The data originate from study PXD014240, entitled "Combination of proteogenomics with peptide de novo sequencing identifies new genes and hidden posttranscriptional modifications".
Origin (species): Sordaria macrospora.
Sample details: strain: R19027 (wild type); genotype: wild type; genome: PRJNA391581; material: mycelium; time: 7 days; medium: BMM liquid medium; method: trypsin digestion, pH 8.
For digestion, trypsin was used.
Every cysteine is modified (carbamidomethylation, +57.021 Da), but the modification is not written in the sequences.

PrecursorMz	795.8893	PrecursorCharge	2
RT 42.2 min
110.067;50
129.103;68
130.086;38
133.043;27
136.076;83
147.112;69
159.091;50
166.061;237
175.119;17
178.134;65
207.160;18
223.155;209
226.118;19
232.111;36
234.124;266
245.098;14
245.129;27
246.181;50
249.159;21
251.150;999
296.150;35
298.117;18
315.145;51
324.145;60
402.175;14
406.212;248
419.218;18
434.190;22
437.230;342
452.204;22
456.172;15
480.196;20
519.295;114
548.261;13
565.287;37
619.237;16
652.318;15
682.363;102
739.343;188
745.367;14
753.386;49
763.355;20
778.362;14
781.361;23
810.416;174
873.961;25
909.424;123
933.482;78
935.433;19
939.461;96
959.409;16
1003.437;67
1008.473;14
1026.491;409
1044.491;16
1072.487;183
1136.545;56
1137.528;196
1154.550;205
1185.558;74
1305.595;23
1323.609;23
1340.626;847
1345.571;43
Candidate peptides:
  LHWQSEGAYICVK, 99%
Modifications: only the fixed ones | Backbone bonds with an ion: 11 of 12 | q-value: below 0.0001 | Measured neutral mass: 1589.764 Da | Residues whose order the peaks leave open: G7-A8
Explained peaks: y1-H2O (129.103), y1-NH3 (130.086), imm C(cam) (133.043), imm Y (136.076), y1 (147.112), imm W (159.091), a2 (223.155), y2 (246.181), b2 (251.150), internal HW-CO (296.150), internal WQ (315.145), internal HW (324.145), internal WQS (402.175), y3 (406.212), b3-H2O (419.218), b3 (437.230), internal HWQ (452.204), y4 (519.295), b4-NH3 (548.261), b4 (565.287), b5 (652.318), y5 (682.363), y12 2+ (739.343), b6-H2O (763.355), b6 (781.361), y7 (810.416), b8 (909.424), y8 (939.461), y9-H2O (1008.473), y9 (1026.491), a9 (1044.491), b9 (1072.487), y10-H2O (1136.545), y10-NH3 (1137.528), y10 (1154.550), b10 (1185.558), y11-NH3 (1323.609), y11 (1340.626)